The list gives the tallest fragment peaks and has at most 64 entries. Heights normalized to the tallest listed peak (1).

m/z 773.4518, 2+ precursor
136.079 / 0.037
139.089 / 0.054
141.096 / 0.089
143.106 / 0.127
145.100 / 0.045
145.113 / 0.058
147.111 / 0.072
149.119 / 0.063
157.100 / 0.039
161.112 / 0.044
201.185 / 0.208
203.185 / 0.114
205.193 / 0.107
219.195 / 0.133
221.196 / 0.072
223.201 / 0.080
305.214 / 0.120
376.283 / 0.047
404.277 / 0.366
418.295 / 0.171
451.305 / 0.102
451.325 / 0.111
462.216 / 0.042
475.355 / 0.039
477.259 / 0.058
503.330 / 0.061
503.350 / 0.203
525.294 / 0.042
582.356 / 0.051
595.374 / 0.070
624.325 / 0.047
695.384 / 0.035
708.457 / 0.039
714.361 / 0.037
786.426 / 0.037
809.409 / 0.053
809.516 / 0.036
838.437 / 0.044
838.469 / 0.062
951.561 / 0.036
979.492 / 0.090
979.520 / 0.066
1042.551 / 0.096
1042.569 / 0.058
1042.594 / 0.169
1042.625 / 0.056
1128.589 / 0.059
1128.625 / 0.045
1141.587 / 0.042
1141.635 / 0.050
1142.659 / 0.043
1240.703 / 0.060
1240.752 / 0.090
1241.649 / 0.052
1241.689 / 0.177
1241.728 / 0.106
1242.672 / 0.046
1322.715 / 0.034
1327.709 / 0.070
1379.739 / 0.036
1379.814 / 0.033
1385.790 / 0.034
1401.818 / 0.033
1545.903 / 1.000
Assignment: [iTRAQ8plex]-LYEQLSGK[iTRAQ8plex], 0.65; or [iTRAQ8plex]-GDFITIGSK[iTRAQ8plex], 0.10
Measured neutral mass: 1544.889 Da
Peak identities for the first candidate:
* 418.295 = b1+
* 305.214 = whole tag
* 451.325 = y1+
* 595.374 = y3+
* 838.469 = b4+
* 1128.625 = y7+
* 708.457 = y4+
* 951.561 = b5+

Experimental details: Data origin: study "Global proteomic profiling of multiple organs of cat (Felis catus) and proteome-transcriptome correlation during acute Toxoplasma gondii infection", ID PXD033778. The sample derives from Felis catus. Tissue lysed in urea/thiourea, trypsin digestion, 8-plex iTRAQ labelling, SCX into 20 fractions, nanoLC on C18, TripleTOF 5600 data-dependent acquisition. Sample conditions: time: 7 days post-infection. Proteolysis was carried out with trypsin. Recorded on TripleTOF 5600.